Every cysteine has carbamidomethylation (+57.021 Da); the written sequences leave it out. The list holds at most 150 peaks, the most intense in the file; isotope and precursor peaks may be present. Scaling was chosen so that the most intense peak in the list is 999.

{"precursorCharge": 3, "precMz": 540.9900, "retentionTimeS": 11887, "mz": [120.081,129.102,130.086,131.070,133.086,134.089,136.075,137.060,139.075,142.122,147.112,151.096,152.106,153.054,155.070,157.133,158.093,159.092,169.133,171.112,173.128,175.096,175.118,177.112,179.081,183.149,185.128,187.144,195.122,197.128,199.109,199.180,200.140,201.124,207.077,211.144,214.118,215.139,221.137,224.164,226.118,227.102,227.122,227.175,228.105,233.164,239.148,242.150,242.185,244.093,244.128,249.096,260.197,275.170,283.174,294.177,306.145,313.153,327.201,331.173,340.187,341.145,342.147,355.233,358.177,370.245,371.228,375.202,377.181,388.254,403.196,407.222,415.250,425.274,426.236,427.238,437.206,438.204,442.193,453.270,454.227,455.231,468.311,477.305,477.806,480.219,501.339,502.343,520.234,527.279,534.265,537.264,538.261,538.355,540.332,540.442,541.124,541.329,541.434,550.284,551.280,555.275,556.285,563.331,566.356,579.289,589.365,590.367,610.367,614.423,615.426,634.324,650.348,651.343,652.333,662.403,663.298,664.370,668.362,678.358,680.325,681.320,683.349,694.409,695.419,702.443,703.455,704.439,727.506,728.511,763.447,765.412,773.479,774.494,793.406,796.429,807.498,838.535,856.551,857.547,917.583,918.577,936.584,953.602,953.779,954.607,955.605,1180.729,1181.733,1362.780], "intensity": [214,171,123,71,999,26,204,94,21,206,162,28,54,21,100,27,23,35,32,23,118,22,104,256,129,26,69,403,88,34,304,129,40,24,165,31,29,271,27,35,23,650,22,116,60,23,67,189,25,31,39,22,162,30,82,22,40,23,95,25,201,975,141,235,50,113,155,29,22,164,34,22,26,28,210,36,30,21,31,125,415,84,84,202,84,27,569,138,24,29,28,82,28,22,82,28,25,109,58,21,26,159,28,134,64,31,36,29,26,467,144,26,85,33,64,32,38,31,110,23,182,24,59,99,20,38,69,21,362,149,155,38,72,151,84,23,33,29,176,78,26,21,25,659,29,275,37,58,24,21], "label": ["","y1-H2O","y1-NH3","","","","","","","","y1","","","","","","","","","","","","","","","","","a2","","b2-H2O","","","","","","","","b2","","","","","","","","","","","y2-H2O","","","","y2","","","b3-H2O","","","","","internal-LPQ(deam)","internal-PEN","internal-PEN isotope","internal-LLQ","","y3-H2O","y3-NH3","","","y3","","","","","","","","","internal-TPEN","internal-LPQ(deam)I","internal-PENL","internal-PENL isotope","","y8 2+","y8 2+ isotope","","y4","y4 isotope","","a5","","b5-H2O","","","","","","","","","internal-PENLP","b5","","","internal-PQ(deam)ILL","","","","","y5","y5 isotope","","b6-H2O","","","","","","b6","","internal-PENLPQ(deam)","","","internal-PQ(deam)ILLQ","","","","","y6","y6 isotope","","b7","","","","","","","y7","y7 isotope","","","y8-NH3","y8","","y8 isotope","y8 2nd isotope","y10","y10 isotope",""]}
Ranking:
- ITPENLPQ(deam)ILLQLK (firm)
Monoisotopic mass: 1619.9498 Da; Intensity explained: 52%; Bonds covered: 11 of 13; From protein: Matrin-3 (MATR3, P43243); Residues: 133-146; Organism: Homo sapiens; Precursor neutral mass: 1619.948 Da; Order not shown by the fragments: I1-T2, P3-E4

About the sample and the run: The sample was prepared from Homo sapiens. Conditions of this sample: run type: fraction series; strain: HEK293; material: cells; dose: 250 µg peptide; fraction: 05. Proteolysis: trypsin. Fragmentation = HCD.